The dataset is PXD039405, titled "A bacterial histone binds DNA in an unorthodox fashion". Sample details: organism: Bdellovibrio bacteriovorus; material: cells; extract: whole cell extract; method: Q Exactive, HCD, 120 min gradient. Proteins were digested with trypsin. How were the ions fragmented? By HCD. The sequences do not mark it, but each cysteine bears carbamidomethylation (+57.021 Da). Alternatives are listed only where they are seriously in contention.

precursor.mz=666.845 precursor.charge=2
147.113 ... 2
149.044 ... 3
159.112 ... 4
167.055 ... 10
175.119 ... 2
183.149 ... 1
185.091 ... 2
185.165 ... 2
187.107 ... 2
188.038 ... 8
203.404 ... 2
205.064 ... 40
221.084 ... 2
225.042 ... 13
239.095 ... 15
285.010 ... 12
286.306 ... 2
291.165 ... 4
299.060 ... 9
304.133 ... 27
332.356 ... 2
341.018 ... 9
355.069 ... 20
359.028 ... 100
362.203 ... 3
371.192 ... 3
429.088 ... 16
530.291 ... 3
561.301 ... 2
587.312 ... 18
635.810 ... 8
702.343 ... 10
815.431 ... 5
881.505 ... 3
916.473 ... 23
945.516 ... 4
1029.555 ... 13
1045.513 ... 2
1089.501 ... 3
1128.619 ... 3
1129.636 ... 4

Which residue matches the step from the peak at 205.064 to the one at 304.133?
The gap is 99.069, which matches valine (V), residue mass 99.068.

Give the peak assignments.
147.113 y1, 291.165 y3, 362.203 y4, 530.291 y6, 587.312 y7, 702.343 y8, 815.431 y9, 916.473 y10, 1029.555 y11, 1128.619 y12, 205.064 b2, 304.133 b3, 187.107 y2-NH3

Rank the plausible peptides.
* GM[+15.9949]VITIDGPAASGK, 0.99

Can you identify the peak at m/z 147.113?
m/z 147.113 corresponds to y1, i.e. the last residue (K), charge 1+.

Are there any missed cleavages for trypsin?
It has none.

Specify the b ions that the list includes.
b2 and b3.

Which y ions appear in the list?
y1, y3, y4, y6, y7, y8, y9, y10, y11 and y12.